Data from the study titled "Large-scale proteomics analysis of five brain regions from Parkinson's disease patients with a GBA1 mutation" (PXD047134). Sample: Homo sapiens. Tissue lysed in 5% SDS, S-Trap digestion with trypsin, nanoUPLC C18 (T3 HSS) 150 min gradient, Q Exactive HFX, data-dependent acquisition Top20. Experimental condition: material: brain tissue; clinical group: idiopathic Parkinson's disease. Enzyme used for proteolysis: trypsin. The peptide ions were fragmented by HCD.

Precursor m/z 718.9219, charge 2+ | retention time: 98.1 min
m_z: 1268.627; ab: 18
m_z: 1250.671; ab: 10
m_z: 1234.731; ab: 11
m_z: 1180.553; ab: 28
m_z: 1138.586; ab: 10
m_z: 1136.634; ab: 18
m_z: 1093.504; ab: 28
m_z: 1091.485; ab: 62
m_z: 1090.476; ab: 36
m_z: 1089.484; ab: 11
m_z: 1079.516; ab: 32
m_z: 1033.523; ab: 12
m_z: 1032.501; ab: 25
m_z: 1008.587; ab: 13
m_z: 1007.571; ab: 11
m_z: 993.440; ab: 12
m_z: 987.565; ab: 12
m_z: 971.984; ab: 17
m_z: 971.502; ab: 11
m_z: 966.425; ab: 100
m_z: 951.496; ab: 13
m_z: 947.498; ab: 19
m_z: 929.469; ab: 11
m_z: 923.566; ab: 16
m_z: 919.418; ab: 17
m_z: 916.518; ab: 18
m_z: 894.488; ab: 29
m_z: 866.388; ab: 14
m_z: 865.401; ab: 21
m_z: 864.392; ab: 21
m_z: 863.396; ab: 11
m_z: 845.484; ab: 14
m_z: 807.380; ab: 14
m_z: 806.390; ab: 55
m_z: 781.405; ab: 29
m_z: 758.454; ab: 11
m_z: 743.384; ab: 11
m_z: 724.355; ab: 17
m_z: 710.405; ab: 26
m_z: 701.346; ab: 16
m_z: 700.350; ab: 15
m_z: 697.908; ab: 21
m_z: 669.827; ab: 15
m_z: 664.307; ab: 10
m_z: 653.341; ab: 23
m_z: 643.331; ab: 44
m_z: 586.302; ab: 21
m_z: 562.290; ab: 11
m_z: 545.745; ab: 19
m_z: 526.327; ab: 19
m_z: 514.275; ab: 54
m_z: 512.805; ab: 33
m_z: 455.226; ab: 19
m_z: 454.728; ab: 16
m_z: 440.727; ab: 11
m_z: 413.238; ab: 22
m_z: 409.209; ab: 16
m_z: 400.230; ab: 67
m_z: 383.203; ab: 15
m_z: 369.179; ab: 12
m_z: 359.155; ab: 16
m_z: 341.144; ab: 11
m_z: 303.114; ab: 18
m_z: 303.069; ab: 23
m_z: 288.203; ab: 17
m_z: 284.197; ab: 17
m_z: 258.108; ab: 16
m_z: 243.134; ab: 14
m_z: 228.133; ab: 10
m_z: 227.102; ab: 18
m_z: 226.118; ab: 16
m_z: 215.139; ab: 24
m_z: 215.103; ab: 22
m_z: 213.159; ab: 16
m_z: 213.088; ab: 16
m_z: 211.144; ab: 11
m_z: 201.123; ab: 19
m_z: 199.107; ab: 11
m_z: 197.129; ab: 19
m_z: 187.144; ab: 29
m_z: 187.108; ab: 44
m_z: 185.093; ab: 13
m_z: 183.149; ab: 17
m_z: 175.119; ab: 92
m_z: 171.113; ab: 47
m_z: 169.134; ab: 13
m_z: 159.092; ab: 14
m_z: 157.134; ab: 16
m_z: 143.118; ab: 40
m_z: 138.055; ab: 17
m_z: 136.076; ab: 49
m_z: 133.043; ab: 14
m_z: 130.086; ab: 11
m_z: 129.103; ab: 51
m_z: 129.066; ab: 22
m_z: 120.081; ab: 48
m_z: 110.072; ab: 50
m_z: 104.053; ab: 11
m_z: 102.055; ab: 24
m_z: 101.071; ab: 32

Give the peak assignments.
101.071 Imm-Q
102.055 Imm-E
143.118 a2
171.113 b2
175.119 y1
284.197 b3
413.238 b4
512.805 y9^2+
514.275 y5
526.327 b5
710.405 prec-NH3^2+
781.405 y7-NH3
894.488 y8-NH3
923.566 b8
1007.571 y9-NH3

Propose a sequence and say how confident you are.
{"AVLELLQRPGNAR": "99%"}

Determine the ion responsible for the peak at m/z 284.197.
Ion: b3. m/z: 284.197. Corresponds to the first 3 residues (AVL), charge 1+.